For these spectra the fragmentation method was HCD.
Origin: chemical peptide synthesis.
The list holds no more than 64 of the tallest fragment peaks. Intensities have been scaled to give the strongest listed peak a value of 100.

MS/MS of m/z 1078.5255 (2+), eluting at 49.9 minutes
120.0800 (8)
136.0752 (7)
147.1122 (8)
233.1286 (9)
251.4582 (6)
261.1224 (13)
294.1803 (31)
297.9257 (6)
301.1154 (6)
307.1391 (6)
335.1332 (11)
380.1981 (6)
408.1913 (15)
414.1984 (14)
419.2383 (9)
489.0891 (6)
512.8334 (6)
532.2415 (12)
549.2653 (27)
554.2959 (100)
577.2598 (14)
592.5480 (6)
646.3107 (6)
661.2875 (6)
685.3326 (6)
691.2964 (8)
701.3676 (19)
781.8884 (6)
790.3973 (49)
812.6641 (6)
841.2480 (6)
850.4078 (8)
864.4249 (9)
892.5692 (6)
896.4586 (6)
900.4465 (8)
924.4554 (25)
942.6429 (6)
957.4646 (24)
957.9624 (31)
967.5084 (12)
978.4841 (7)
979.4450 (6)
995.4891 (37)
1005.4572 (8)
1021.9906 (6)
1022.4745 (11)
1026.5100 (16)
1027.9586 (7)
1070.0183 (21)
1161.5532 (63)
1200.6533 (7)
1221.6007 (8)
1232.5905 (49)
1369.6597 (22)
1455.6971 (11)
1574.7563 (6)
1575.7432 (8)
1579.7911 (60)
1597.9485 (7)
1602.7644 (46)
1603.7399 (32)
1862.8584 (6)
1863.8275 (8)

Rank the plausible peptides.
IENGYPLHAPEAYFPYFK (almost certain)

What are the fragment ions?
554.2959 = y4, 1161.5532 = y9, 1579.7911 = y13, 790.3973 = y13(2+), 1232.5905 = y10, 1602.7644 = b14, 995.4891 = b9, 957.9624 = y16(2+) M+1, 294.1803 = y2, 549.2653 = a5, 924.4554 = b8, 957.4646 = y16(2+), 1369.6597 = y11, 1070.0183 = precursor-17(2+), 701.3676 = y5, 408.1913 = internal YFP, 414.1984 = b4, 577.2598 = b5, 261.1224 = internal YP, 335.1332 = internal NGY, 1455.6971 = b13, 233.1286 = internal YP-28, 864.4249 = y6, 419.2383 = internal PLHA, 120.0800 = imm F, 900.4465 = y15(2+), 1005.4572 = b17(2+), 850.4078 = b15(2+), 1221.6007 = b11, 147.1122 = y1, 978.4841 = b9-17, 136.0752 = imm Y, 301.1154 = internal ENG, 1574.7563 = a14, 1021.9906 = y17(2+), 896.4586 = a8, 1862.8584 = b16, 781.8884 = y13-17(2+), 685.3326 = y11(2+)

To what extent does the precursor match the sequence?
The mass error is -2.3 ppm, as the calculated m/z is 1078.5280.

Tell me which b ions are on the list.
b4, b5, b8, b9, b11, b13, b14, b15, b16 and b17.

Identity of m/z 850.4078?
m/z 850.4078: b15(2+), the first 15 residues (IENGYPLHAPEAYFP), charge 2+.